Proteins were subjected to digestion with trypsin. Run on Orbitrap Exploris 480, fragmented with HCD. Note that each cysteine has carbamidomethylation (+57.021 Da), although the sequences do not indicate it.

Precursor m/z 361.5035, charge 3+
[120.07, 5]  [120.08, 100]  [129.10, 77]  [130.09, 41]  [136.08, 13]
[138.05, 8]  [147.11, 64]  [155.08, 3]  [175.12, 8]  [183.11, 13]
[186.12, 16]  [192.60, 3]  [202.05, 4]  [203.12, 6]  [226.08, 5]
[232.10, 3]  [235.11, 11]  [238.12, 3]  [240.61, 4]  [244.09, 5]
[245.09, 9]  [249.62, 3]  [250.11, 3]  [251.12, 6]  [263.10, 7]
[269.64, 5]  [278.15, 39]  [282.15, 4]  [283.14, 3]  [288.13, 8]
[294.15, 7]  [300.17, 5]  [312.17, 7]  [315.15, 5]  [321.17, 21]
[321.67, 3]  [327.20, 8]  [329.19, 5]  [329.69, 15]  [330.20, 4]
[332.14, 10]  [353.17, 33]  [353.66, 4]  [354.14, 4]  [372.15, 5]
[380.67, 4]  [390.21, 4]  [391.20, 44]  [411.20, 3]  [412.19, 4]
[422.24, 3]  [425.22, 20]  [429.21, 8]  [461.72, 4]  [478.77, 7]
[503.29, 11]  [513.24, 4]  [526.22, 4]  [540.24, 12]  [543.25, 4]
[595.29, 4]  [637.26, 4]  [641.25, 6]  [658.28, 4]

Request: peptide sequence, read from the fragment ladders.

Charge 3+ and m/z 361.5035 put the neutral mass of the precursor at 1081.489 Da.

In the y series, reading runs from the C-terminus and begins at water plus a proton (19.018):
y1 147.11: +128.09 = K
y2 278.15: +131.04 = M
y3 425.22: +147.07 = F
y4 540.24: +115.02 = D
MH+ - last y ion: 542.26 = a stretch of undetermined residues

With a proton (1.007) as the starting point, the b ladder from the N-terminus reads:
b2 186.12: +185.11 = possibly G + K (order not shown)
b3 300.17: +114.05 = N
b4 429.21: +129.04 = E
b5 543.25: +114.04 = N
b6 658.28: +115.03 = D
Going from the last b ion to the whole peptide (MH+ minus water): 406.21 = a stretch of undetermined residues

Putting the steps together: [185.11 Da]NENDFMK. This is not a full sequence.

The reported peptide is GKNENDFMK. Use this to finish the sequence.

- GK: calculated 185.116, observed 185.11
Total: 1081.486 Da calculated, 1081.489 Da from the precursor.

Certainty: 99%
Ions assigned:
120.08 → imm F
129.10 → y1-18
130.09 → y1-17
147.11 → y1
186.12 → b2
226.08 → int NE-18
235.11 → int DF-28
244.09 → int NE
263.10 → int DF
278.15 → y2
282.15 → b3-18
283.14 → b3-17
300.17 → b3
411.20 → b4-18
412.19 → b4-17
425.22 → y3
429.21 → b4
513.24 → y8^2
526.22 → b5-17
540.24 → y4
543.25 → b5
637.26 → y5-17
641.25 → b6-17
658.28 → b6